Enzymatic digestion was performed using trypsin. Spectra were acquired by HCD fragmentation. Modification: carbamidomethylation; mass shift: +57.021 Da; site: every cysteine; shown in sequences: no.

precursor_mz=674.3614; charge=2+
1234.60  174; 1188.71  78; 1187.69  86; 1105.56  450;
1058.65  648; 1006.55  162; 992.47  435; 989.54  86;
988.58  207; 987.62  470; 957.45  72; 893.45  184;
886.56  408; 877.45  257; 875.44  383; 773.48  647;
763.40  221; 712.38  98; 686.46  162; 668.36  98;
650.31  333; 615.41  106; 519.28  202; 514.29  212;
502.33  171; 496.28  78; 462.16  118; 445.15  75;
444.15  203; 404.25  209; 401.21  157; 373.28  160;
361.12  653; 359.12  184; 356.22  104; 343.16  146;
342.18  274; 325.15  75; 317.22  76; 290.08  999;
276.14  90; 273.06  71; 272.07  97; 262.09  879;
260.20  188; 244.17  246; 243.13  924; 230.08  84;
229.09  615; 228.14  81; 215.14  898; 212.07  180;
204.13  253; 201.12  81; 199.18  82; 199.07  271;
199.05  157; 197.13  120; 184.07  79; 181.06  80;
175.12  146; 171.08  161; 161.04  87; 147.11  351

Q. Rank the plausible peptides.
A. CEATLSALEIIK
Confidence: strong, 90%

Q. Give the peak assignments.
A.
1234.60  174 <?>; 1188.71  78 <?>; 1187.69  86 <y11>; 1105.56  450 <?>;
1058.65  648 <y10>; 1006.55  162 <?>; 992.47  435 <?>; 989.54  86 <?>;
988.58  207 <?>; 987.62  470 <y9>; 957.45  72 <b9-H2O>; 893.45  184 <?>;
886.56  408 <y8>; 877.45  257 <?>; 875.44  383 <?>; 773.48  647 <y7>;
763.40  221 <?>; 712.38  98 <?>; 686.46  162 <?>; 668.36  98 <?>;
650.31  333 <?>; 615.41  106 <y5>; 519.28  202 <?>; 514.29  212 <?>;
502.33  171 <y4>; 496.28  78 <?>; 462.16  118 <b4>; 445.15  75 <?>;
444.15  203 <b4-H2O>; 404.25  209 <?>; 401.21  157 <internal SALE>; 373.28  160 <y3>;
361.12  653 <b3>; 359.12  184 <?>; 356.22  104 <?>; 343.16  146 <?>;
342.18  274 <?>; 325.15  75 <?>; 317.22  76 <?>; 290.08  999 <b2>;
276.14  90 <?>; 273.06  71 <?>; 272.07  97 <b2-H2O>; 262.09  879 <a2>;
260.20  188 <y2>; 244.17  246 <?>; 243.13  924 <?>; 230.08  84 <?>;
229.09  615 <?>; 228.14  81 <?>; 215.14  898 <?>; 212.07  180 <?>;
204.13  253 <?>; 201.12  81 <?>; 199.18  82 <?>; 199.07  271 <?>;
199.05  157 <?>; 197.13  120 <?>; 184.07  79 <?>; 181.06  80 <?>;
175.12  146 <?>; 171.08  161 <?>; 161.04  87 <?>; 147.11  351 <y1>
Probably co-isolated: IEIDNLMDSIGK/2 at m/z 674.34, with y2 (204.13), b2 (243.13), y3 (317.22), b3 (356.22), y4 (404.25), y5 (519.28), y7 (763.40), y8 (877.45), y9 (992.47), y10 (1105.56), y11 (1234.60)